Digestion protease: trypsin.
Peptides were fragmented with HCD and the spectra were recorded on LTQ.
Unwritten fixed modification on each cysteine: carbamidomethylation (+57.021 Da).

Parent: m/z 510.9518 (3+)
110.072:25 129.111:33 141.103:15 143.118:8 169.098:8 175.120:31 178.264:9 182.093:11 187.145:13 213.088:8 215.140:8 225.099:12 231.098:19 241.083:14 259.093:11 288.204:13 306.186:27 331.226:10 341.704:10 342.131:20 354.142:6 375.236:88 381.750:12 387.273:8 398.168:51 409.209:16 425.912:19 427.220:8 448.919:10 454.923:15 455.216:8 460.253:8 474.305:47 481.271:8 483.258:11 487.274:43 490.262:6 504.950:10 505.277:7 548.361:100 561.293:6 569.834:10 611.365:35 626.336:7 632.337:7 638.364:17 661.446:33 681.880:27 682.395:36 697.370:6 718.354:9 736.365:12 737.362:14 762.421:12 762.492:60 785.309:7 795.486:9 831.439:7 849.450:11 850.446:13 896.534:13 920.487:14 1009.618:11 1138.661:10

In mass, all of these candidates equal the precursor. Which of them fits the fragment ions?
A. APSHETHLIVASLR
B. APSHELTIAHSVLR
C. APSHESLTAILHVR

B

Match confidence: near certain, 99%
Fragment matches: 474.31 is y4, 487.27 is y13³⁺, 682.40 is y6, 611.37 is y5, 175.12 is y1, 681.88 is y12²⁺, 306.19 is y5²⁺, 110.07 is H immonium, 425.91 is y11³⁺, 638.36 is y11²⁺, 454.92 is y12³⁺, 141.10 is a2, 920.49 is b9, 896.53 is y8, 288.20 is y2, 736.37 is b7, 849.45 is b8, 1009.62 is y9, 341.70 is y6²⁺, 569.83 is y10²⁺, 1138.66 is y10, 504.95 is prec-H2O³⁺, 718.35 is b7-H2O, 795.49 is y7, 169.10 is b2, 387.27 is y3, 505.28 is prec-NH3³⁺, 831.44 is b8-H2O, 354.14 is int. SHE